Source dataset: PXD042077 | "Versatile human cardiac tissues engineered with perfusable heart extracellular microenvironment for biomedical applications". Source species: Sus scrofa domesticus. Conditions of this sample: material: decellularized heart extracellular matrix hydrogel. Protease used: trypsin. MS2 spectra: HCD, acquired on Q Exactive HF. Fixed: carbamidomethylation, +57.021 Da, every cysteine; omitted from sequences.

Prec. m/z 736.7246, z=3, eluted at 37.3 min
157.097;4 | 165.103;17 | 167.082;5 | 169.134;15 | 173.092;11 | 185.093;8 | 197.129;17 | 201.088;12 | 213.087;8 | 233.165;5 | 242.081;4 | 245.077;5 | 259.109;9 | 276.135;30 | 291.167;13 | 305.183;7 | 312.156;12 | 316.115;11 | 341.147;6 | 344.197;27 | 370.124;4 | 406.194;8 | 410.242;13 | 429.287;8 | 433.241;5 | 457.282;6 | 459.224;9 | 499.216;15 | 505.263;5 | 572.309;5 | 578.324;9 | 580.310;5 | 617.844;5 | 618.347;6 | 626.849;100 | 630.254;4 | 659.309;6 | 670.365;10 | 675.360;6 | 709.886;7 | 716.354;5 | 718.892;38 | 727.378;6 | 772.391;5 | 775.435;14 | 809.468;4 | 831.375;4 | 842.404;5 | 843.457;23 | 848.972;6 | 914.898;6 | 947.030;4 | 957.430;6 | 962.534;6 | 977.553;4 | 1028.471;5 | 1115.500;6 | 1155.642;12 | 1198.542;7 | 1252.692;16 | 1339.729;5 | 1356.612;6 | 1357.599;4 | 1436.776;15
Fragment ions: y3 +SGK 291.167 | y4 +D 406.194 | y5 +V 505.263 | y6 +I 618.347 | y8 +PQ 843.457 | y11 +PSK 1155.642 | y11++ 578.324 | y12 +P 1252.692 | y12++ 626.849 | y13 +S 1339.729 | y13++ 670.365 | y14 +P 1436.776 | y14++ 718.892 | y15++ +L 775.435 | y16++ +F 848.972 | y18++ +PV 947.030 | b2 +AE 201.088 | b3 +D 316.115 | b6 +PVF 659.309 | b7 +L 772.391 | y12-H2O++ 617.844 | y14-H2O++ 709.886 | a2 173.092 | internal PS-CO 157.097 | internal PS-H2O 167.082 | internal PV-CO 169.134 | internal PS 185.093 | internal PV 197.129 | internal DP 213.087 | internal ED 245.077 | internal DPV 312.156 | internal PVF 344.197 | internal PPSK 410.242 | internal PVFL 457.282 | internal DPVF 459.224
Proposed peptide: AEDPVFLPSPPSKPQIVDSGK
Certainty: 0.99
Formula: C100H158N24O32 | Calculated mass: 2207.1474 Da | Explained intensity: 70% | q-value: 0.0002